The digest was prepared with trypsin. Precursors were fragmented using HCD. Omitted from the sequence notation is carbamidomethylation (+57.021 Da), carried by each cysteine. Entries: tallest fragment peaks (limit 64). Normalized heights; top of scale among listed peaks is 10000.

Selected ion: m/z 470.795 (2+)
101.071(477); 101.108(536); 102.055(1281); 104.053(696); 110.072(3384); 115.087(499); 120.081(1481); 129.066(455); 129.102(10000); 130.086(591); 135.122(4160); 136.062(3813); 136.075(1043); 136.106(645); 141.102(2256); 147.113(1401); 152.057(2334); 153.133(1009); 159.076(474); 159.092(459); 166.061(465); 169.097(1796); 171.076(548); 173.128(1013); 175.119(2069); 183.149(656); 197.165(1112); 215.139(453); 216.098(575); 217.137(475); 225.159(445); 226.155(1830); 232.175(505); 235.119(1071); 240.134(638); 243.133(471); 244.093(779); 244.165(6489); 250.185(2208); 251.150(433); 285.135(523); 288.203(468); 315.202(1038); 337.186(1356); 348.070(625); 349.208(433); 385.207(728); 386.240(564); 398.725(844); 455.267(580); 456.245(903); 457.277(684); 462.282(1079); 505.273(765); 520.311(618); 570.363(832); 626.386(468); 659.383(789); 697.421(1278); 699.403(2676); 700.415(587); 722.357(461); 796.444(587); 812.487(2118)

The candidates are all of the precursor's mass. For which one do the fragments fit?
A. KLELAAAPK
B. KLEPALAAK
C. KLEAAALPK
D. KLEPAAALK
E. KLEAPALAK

A, that is, KLELAAAPK.

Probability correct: 99%
Matched peaks: 147.113 y1, 244.165 y2, 315.202 y3, 386.240 y4, 457.277 y5, 570.363 y6, 699.403 y7, 812.487 y8, 626.386 b6, 697.421 b7, 129.102 y1-H2O, 130.086 y1-NH3, 226.155 y2-H2O, 225.159 b2-NH3, 101.108 a1, 462.282 prec-NH3 2+, 240.134 int AAP, 385.207 int ELAA, 102.055 Imm-E